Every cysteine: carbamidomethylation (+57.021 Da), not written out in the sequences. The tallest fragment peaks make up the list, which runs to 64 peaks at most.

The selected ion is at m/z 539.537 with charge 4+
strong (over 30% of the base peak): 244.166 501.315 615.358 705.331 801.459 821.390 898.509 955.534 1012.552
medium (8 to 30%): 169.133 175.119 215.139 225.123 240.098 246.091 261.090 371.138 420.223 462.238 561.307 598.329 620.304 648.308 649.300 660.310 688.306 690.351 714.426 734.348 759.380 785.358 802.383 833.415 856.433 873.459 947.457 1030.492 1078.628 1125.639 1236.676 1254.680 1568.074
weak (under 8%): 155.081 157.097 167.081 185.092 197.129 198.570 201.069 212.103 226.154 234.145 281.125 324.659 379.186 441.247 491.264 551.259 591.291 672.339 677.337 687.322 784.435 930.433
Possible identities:
1) GPALHDNPVELGGPSVNPTKR [99%]
Modifications: none; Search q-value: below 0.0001
Peak labels: 1012.552: y10, 898.509: y8, 615.358: y5, 705.331: b7, 501.315: y4, 955.534: y9, 801.459: y7, 688.306: b7-NH3, 714.426: y6, 802.383: b8, 1236.676: y12-H2O, 785.358: b8-NH3, 1125.639: y11, 175.119: y1, 1254.680: y12, 1030.492: b10, 620.304: b13-H2O++, 598.329: y5-NH3, 169.133: internal PV-CO, 648.308: internal PALHDN, 212.103: internal NP, 687.322: b7-H2O, 677.337: a7, 784.435: y7-NH3, 197.129: internal PV, 157.097: internal PS-CO, 591.291: b6, 167.081: internal PS-H2O, 185.092: internal PS, 155.081: b2, 441.247: y8-NH3++

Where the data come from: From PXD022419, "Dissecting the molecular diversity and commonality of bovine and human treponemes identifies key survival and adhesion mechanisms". Proteolysis: trypsin. Spectra from Q Exactive.